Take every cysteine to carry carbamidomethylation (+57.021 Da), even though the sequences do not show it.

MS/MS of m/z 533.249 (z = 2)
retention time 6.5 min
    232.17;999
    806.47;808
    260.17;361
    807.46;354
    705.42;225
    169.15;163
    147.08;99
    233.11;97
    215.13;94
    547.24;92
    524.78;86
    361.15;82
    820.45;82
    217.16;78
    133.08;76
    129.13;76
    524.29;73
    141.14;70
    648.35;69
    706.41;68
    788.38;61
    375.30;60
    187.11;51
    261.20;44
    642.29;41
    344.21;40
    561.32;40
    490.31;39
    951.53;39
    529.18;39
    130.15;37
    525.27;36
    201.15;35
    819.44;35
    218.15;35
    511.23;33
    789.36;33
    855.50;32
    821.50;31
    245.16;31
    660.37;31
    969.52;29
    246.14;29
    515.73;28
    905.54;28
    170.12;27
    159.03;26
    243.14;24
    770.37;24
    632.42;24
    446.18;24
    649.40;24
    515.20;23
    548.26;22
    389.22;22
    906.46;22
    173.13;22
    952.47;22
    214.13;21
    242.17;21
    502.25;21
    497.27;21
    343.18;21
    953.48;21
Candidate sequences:
  CVTGSADDIK, 99%
PTMs: only the fixed ones; Intensity explained: 63%; Cleavages seen: 8 of 9; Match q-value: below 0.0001; From protein: Methyltransferase type 12 (Nmar_0106, A9A145); Location: 168-177; Organism: Nitrosopumilus maritimus; Observed mass: 1064.483 Da
Identified fragments:
129.13  y1-H2O+
133.08  a1+
147.08  y1+
232.17  a2+
260.17  b2+ or y2+
343.18  b3-H2O+
361.15  b3+
375.30  y3+
490.31  y4+
561.32  y5+
648.35  y6+
649.40  y6+ isotope
705.42  y7+
706.41  y7+ isotope
806.47  y8+
807.46  y8+ isotope
905.54  y9+

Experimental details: Biological source: Nitrosopumilus maritimus SCM1. Mid-exponential cells; proteins extracted by modified bead-beating method, trypsin digested; LC-MS/MS on Dionex nanoLC coupled to Thermo Orbitrap Fusion. Recorded for this sample: strain: SCM1; material: whole cells; medium: trace metal clean medium with 1 mM ammonia. Protease: trypsin. The mass spectrometer was Orbitrap Fusion. Fragments were measured at unit resolution, so match them within 0.5 m/z.